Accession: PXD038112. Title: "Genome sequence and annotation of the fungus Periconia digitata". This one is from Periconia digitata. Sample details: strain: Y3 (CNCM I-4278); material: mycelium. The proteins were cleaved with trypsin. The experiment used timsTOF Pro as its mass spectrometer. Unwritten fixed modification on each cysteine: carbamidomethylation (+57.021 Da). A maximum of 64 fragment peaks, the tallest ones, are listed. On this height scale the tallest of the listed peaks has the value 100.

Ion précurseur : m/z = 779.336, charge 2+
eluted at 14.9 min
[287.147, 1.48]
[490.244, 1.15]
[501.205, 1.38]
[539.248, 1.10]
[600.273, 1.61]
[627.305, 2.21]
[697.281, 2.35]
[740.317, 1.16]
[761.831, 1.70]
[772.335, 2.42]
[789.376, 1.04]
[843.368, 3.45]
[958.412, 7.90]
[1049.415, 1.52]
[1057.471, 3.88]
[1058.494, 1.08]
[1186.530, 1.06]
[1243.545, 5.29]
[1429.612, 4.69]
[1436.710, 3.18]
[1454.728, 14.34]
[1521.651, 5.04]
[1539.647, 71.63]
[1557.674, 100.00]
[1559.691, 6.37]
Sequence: QWGEVDDTHDVEK
Reliability: 90%
Matched intensity: 55% | From protein: ATP synthase mitochondrial F1 complex assembly factor 2 (PDIGIT_LOCUS9737, A0A9W4XM33) | Position in protein: 338-350 | Measured neutral mass: 1556.657 Da | Stretches of unproven order: D7-T8, D10-K13
Interpreted peaks:
* 490.244 = y4
* 627.305 = y5 +H
* 843.368 = y7 +DT
* 958.412 = y8 +D
* 1057.471 = y9 +V
* 1186.530 = y10 +E
* 1243.545 = y11 +G
* 1429.612 = y12 +W
* 501.205 = b4
* 600.273 = b5 +V
* 697.281 = b6-H2O
* 287.147 = a2
* 1557.674 = parent